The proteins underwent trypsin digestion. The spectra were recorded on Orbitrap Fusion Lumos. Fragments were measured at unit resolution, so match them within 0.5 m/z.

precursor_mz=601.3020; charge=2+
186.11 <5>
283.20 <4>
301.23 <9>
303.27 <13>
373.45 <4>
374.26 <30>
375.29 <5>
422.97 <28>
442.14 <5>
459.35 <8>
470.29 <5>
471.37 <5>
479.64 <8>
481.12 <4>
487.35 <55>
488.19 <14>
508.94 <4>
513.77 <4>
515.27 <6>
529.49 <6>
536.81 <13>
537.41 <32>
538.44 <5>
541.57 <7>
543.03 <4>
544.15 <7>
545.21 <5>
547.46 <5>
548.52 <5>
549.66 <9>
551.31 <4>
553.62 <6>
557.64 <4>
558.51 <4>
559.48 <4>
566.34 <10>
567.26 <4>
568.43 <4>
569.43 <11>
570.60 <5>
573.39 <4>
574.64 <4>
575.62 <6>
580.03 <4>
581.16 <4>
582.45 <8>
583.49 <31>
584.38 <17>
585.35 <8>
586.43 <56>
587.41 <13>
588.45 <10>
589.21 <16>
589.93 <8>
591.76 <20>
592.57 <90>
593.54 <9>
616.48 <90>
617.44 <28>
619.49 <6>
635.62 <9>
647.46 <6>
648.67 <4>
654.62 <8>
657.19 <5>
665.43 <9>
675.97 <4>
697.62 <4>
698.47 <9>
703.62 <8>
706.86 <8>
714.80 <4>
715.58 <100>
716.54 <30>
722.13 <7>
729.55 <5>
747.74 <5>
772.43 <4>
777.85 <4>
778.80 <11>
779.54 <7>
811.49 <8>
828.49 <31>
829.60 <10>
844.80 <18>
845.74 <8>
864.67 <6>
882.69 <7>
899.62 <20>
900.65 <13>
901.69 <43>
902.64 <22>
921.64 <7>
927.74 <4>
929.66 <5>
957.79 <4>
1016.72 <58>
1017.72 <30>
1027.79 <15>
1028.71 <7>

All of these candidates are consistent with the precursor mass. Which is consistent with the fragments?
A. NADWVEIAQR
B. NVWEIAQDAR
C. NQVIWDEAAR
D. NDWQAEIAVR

A
Matches (b and y ions) = 15 for A, 3 for B, 4 for C and 3 for D.

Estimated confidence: 99%
What each peak is:
| m/z | ion |
|---|---|
| 303.27 | y2 |
| 374.26 | y3 |
| 616.48 | y5 |
| 715.58 | y6 |
| 901.69 | y7 |
| 1016.72 | y8 |
| 301.23 | b3 |
| 487.35 | b4 |
| 586.43 | b5 |
| 828.49 | b7 |
| 899.62 | b8 |
| 283.20 | b3-H2O |
| 470.29 | b4-NH3 |
| 569.43 | b5-NH3 |
| 698.47 | b6-NH3 |
| 811.49 | b7-NH3 |
| 459.35 | a4 |
| 592.57 | precursor-H2O^2 |
| 375.29 | y3 M+1 |
| 488.19 | b4 M+1 |
| 570.60 | b5-NH3 M+1 |
| 587.41 | b5 M+1 |
| 617.44 | y5 M+1 |
| 716.54 | y6 M+1 |
| 829.60 | b7 M+1 |
| 900.65 | b8 M+1 |
| 902.64 | y7 M+1 |
| 1017.72 | y8 M+1 |